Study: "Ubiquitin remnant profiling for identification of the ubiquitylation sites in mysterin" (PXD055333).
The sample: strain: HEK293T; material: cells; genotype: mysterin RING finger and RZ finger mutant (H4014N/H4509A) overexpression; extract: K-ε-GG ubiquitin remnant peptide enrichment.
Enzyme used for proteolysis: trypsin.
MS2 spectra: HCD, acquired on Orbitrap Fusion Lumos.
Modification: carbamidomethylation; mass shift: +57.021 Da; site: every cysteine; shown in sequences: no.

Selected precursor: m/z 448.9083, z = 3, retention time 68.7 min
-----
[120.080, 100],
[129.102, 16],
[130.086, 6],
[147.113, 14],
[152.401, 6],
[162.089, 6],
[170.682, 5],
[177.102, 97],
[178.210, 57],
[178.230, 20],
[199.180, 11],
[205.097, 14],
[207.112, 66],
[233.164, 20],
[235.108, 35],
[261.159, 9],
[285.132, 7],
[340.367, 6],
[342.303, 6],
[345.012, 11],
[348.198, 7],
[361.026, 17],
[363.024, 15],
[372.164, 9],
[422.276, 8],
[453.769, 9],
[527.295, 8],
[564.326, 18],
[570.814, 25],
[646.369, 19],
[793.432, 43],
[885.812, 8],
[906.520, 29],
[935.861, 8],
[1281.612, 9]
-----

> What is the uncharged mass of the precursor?
Multiplying (m/z − 1.00728) by 3 gives a neutral mass of 1343.703 Da.

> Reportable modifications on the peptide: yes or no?
No.

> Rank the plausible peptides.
{"GFSFLFSHFKK": 0.99}

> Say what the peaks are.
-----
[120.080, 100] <imm(F)>,
[129.102, 16] <y1-H2O>,
[130.086, 6] <y1-NH3>,
[147.113, 14] <y1>,
[152.401, 6] <unassigned>,
[162.089, 6] <unassigned>,
[170.682, 5] <unassigned>,
[177.102, 97] <a2>,
[178.210, 57] <unassigned>,
[178.230, 20] <unassigned>,
[199.180, 11] <unassigned>,
[205.097, 14] <b2>,
[207.112, 66] <int. FS-CO>,
[233.164, 20] <int. FL-CO>,
[235.108, 35] <int. FS>,
[261.159, 9] <int. FL>,
[285.132, 7] <int. HF>,
[340.367, 6] <unassigned>,
[342.303, 6] <unassigned>,
[345.012, 11] <unassigned>,
[348.198, 7] <unassigned>,
[361.026, 17] <unassigned>,
[363.024, 15] <unassigned>,
[372.164, 9] <int. FSH>,
[422.276, 8] <y3>,
[453.769, 9] <y7 2+>,
[527.295, 8] <y8 2+>,
[564.326, 18] <unassigned>,
[570.814, 25] <y9 2+>,
[646.369, 19] <y5>,
[793.432, 43] <y6>,
[885.812, 8] <unassigned>,
[906.520, 29] <y7>,
[935.861, 8] <unassigned>,
[1281.612, 9] <unassigned>
-----

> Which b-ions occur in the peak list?
b2.